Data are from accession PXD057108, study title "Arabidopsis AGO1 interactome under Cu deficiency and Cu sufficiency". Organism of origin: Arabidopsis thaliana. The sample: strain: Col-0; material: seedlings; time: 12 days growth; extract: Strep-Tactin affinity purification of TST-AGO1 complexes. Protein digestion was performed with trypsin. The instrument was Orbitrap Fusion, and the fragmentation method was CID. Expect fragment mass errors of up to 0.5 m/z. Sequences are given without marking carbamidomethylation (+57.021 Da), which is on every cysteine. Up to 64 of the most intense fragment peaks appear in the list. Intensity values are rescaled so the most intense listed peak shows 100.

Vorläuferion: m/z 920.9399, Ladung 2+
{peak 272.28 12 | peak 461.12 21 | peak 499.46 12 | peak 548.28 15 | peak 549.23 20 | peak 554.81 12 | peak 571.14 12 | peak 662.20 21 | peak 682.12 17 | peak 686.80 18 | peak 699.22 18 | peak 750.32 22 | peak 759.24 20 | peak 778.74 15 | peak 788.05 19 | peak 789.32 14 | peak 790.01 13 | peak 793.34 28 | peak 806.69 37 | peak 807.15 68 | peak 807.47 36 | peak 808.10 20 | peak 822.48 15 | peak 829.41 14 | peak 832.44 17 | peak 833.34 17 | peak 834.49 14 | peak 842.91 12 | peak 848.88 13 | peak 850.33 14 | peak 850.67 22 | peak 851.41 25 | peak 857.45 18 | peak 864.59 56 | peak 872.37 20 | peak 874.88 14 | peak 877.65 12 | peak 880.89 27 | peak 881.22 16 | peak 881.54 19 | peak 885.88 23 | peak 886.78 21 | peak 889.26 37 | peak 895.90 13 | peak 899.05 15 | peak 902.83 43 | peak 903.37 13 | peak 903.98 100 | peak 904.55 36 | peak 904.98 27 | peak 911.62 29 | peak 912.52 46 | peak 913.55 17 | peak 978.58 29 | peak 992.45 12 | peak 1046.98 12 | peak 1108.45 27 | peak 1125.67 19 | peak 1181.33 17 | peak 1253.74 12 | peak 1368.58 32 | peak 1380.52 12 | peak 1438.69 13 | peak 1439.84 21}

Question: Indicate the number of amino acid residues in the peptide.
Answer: It has 17 residues.

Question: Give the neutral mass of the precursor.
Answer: Subtract 1.00728 from the m/z and multiply the result by 2: 1839.865 Da.

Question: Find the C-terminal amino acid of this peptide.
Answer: Lysine, i.e. K.

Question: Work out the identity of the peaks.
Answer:
mz,ion
461.12,y4
548.28,y5 +S
662.20,y6 +N
850.33,y8 +TS
978.58,y9 +Q
1125.67,y10 +F
1253.74,y11 +Q
1438.69,y13 +AN
877.65,y16^2+ +SDI
1380.52,b13
832.44,y8-18
1108.45,y10-17
571.14,b6-17
699.22,b7-17

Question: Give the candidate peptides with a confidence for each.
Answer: SSDIANQFQTSNSSLNK (99%)

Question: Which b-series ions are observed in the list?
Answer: b13.

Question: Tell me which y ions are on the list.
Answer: y4, y5, y6, y8, y9, y10, y11, y13 and y16.